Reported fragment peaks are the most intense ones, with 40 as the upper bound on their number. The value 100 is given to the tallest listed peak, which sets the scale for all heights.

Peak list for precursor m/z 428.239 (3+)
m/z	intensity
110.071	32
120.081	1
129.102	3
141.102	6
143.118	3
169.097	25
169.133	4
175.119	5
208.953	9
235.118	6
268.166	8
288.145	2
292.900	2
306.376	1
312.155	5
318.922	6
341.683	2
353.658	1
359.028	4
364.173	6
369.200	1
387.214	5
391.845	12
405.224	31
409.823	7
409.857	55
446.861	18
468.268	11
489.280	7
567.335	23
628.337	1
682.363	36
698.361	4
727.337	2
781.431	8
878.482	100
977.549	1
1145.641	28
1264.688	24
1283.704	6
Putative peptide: HPAVPVDVVH(cam)R (90%)
Matched intensity: 68%; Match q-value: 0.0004; Precursor neutral mass: 1281.695 Da; Order taken from the database: none
Marked peaks:
110.071	H immonium
141.102	int PA-CO
169.097	int PA
175.119	y1
235.118	b2
268.166	int PAV
288.145	b3-H2O
312.155	int PVD
341.683	y5^2
369.200	y2
387.214	b4-H2O
405.224	b4
468.268	y3
489.280	y8^2
567.335	y4
682.363	y5
698.361	b7-H2O
781.431	y6
878.482	y7
977.549	y8
1145.641	y10

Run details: enzyme=trypsin. Acquisition instrument: Orbitrap Fusion Lumos. The peak lists were processed by MaxQuant, which moves fragments of known charge to their 1+ m/z.